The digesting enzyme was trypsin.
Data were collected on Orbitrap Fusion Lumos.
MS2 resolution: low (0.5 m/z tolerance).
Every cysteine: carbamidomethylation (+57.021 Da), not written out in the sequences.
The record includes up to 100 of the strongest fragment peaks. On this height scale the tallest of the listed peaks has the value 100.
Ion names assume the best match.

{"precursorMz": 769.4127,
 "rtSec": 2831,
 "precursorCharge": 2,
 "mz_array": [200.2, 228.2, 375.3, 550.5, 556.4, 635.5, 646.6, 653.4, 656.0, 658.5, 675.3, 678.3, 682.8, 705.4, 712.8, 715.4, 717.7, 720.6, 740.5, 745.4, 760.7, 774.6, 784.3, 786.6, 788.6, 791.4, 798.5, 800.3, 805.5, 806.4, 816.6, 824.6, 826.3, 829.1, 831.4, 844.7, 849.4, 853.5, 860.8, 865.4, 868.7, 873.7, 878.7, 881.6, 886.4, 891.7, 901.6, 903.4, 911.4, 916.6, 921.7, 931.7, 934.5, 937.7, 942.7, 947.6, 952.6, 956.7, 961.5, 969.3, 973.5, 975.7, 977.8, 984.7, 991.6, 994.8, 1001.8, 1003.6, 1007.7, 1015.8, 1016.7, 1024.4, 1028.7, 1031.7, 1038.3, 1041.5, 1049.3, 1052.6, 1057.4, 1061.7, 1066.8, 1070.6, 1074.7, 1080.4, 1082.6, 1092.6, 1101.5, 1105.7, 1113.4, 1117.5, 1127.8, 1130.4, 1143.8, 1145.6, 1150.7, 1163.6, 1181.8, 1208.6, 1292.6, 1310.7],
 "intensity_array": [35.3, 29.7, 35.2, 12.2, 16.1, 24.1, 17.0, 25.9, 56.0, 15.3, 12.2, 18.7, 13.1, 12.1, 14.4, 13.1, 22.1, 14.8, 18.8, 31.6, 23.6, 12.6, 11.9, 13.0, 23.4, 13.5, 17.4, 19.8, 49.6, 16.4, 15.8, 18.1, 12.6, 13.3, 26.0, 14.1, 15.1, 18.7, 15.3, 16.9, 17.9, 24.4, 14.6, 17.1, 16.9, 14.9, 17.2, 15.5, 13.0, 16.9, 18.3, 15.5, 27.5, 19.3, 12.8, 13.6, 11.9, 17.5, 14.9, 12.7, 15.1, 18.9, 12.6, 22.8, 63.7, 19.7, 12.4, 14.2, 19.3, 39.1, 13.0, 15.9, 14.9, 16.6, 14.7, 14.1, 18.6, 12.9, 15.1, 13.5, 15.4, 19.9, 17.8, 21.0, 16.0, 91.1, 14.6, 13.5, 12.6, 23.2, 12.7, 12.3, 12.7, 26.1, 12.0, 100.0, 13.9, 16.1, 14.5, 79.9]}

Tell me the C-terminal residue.
Lysine, K.

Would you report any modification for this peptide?
No modification to report.

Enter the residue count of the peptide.
It has 15 residues.

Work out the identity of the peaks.
a_2+ (200.2), b_2+ (228.2), b_3+ (375.3), y_6+ (635.5), y_13++ (656.0), b_7-H2O+ (715.4), precursor-H2O++ (760.7), y_8+ (805.5), y_8+ iso1 (806.4), b_9+ (903.4), y_9-H2O+ (916.6), y_9+ (934.5), y_10+ (991.6), y_11-H2O+ (1074.7), y_11+ (1092.6), y_12-H2O+ (1145.6), y_12+ (1163.6), y_13+ (1310.7)

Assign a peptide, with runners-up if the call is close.
* NLFATGEGITATSKK (prob. 99%)

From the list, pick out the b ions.
b2, b3 and b9.